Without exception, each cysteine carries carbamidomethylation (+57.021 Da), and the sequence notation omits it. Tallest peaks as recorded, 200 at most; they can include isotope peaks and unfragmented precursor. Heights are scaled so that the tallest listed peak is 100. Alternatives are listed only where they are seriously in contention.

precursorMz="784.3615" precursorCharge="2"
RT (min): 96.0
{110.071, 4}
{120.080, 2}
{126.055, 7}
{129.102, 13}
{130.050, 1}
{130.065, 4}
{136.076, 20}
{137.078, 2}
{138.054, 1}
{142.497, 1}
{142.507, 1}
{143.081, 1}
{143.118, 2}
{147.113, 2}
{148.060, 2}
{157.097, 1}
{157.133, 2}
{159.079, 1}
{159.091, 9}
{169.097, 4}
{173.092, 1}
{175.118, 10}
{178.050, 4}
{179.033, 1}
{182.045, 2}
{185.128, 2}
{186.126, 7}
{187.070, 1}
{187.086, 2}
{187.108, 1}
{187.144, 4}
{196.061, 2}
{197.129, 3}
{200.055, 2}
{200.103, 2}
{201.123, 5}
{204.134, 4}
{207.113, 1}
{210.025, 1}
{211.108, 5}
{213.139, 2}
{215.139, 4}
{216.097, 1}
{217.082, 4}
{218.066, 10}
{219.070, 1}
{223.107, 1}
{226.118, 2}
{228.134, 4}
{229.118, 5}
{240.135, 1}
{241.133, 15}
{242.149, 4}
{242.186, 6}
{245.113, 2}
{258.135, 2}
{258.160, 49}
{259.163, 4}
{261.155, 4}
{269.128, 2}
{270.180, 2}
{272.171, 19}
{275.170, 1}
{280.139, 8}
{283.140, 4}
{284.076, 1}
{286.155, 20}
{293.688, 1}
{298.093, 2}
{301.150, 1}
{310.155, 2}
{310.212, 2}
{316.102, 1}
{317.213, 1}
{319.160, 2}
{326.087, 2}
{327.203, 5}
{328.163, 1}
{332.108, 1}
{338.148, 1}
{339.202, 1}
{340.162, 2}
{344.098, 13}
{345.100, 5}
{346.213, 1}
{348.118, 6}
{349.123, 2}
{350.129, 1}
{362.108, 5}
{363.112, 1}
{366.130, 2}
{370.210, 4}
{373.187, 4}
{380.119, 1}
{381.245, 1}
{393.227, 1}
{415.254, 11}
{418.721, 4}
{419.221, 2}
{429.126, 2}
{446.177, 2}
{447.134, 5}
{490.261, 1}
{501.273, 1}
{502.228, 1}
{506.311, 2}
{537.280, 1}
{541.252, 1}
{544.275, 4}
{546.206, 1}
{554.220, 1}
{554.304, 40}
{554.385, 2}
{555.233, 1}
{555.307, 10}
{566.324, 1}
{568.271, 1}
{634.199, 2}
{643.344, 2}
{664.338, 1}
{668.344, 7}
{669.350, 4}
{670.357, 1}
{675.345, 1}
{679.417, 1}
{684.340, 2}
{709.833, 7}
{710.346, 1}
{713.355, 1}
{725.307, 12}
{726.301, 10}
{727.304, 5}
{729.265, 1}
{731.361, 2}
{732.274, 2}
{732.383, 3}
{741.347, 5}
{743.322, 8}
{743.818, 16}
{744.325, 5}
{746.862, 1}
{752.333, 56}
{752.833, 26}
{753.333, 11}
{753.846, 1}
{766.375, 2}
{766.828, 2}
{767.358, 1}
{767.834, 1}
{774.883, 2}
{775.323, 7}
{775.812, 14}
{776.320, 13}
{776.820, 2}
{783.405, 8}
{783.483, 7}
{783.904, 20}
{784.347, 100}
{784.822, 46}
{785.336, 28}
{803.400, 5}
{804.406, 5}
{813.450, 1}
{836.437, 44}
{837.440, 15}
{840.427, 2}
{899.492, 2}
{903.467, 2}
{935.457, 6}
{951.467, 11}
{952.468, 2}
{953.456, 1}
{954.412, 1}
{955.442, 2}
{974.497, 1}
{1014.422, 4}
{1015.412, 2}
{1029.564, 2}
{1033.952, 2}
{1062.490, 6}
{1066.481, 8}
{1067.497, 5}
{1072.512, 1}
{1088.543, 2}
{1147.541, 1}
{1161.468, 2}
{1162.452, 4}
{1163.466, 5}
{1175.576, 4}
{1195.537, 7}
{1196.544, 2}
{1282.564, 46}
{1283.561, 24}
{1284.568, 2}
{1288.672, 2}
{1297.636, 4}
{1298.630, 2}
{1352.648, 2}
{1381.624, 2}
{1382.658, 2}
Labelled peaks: 175.118 is y1, 272.171 is y2, 554.304 is y5, 668.344 is y6, 836.437 is y8, 418.721 is y8++, 951.467 is y9, 1066.481 is y10, 1195.537 is y11, 1282.564 is y12, 1381.624 is y13, 286.155 is b2, 373.187 is b3, 502.228 is b4, 732.274 is b6, 1014.422 is b9, 537.280 is y5-NH3, 258.160 is a2, 283.140 is PAN internal, 332.108 is SED internal, 340.162 is ANPG internal, 447.134 is SEDD internal, 159.091 is W immonium, 259.163 is a2 13C, 419.221 is y8++ 13C, 555.307 is y5 13C, 669.350 is y6 13C, 670.357 is y6 13C2, 837.440 is y8 13C, 952.468 is y9 13C, 1196.544 is y11 13C, 1283.561 is y12 13C, 1284.568 is y12 13C2
Ranking:
1. WVSEDDPANPGQPR [0.99]
Calculated monoisotopic mass: 1566.7063 Da; Precursor mass error: +1.4 ppm; Share of listed intensity explained: 31%; Cleavages seen: 10 of 13; Measured neutral mass: 1566.708 Da; Residues the ladder does not order: P7-A8, P10-Q12

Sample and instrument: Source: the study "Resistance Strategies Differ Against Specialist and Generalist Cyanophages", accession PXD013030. The sample: organism: Synechococcus; treatment: cyanophage infection. Proteins were cut into peptides with trypsin. Instrument: Q Exactive; fragmentation: HCD.